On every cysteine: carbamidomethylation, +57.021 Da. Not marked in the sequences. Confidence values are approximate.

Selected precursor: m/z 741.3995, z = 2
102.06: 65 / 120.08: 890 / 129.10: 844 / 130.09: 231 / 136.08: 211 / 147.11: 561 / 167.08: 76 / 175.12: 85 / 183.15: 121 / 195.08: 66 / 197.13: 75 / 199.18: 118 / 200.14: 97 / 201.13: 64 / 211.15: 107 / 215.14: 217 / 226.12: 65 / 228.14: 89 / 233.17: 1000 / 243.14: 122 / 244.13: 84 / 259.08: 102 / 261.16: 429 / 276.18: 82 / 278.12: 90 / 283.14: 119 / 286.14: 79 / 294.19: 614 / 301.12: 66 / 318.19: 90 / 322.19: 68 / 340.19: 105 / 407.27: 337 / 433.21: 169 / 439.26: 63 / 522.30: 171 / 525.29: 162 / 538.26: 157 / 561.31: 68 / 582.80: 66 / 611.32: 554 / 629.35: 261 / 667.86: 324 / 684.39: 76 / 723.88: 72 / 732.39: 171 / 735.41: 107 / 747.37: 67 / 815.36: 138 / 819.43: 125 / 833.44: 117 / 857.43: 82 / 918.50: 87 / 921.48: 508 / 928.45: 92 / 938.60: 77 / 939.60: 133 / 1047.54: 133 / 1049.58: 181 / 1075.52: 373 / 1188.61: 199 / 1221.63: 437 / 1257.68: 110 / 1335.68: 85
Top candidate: FLGDKGENVDLFK, probability 99%
Modifications: none
Formula: C68H104N16O21
Intensity explained: 71%
Stretches of unproven order: G6-E7, N8-V9
Interpreted peaks:
102.06  immonium E
120.08  immonium F
129.10  y1-H2O
130.09  y1-NH3
147.11  y1
233.17  a2
244.13  internal-DK
261.16  b2
276.18  y2-H2O
286.14  internal-LGD
294.19  y2
318.19  b3
407.27  y3
433.21  b4
522.30  y4
525.29  y9++
538.26  b10++
561.31  b5
582.80  y10++
611.32  y11++
667.86  y12++
732.39  parent-H2O++
735.41  y6
921.48  y8
1049.58  y9
1075.52  b10
1188.61  b11
1221.63  y11
1335.68  b12

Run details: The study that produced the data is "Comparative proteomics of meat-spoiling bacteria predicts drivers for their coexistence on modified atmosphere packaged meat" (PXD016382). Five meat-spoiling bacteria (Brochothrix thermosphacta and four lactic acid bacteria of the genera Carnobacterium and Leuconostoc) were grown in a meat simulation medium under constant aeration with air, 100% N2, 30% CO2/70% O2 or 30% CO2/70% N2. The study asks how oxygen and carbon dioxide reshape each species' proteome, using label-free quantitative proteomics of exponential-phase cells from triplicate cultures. The sample: material: bacterial cells; medium: meat simulation medium; time: exponential growth phase. Cleavage enzyme: trypsin. How were the spectra acquired? On Q Exactive HF-X, using HCD.